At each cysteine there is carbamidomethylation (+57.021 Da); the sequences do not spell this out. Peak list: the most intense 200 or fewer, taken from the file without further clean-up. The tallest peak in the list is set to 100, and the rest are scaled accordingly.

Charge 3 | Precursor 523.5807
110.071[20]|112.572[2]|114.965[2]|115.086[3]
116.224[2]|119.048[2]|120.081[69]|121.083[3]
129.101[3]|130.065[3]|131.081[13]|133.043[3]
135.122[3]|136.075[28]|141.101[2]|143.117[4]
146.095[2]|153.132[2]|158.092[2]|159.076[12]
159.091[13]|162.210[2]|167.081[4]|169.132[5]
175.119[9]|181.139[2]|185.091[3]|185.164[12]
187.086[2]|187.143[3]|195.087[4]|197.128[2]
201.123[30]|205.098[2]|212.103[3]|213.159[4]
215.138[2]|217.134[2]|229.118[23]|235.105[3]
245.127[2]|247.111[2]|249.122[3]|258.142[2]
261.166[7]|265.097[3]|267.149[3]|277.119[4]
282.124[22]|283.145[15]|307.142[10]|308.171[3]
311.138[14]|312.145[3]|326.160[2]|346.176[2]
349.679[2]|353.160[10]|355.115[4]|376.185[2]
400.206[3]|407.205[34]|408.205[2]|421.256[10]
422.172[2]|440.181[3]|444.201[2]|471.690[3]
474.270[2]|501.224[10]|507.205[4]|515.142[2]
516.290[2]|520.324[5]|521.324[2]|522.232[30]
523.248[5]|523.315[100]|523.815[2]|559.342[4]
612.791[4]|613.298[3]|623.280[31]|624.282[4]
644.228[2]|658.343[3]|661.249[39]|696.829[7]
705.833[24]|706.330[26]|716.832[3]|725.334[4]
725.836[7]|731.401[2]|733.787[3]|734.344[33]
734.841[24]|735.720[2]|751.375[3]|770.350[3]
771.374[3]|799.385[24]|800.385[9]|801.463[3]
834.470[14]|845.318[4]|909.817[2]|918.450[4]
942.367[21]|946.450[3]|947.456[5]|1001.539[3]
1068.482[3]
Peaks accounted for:
mz,ion
175.119,y1 +R
407.205,y3 +TM
623.280,y5 +TN[Deamidated]
770.350,y6 +F
1068.482,y10
612.791,y11^2 +R
705.833,y12^2 +W
734.344,y13^2 +G
159.076,b2 +TG
799.385,b8
946.450,b9 +F
158.092,y1-NH3
696.829,y12-H2O^2
725.836,y13-NH3^2
725.334,b7-NH3
131.081,a2
400.206,GWR internal
120.081,F immonium
159.091,W immonium
121.083,F immonium isotope
408.205,y3 isotope
624.282,y5 isotope
706.330,y12^2 isotope
734.841,y13^2 isotope
800.385,b8 isotope
Assignment: TGWRPGSGFTN[Deamidated]TMR
Probability correct: 0.99
Formula: C67H101N21O21S; Error: +0.1 ppm; Intensity explained: 38%; Protein's organism: Homo sapiens; Order not fixed by the main ion series: P5-G8, T10-N11, T12-M13

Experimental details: Species sampled: Homo sapiens. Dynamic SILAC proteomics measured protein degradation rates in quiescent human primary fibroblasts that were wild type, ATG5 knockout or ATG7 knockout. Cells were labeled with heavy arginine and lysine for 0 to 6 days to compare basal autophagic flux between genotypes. The fragmentation method was HCD.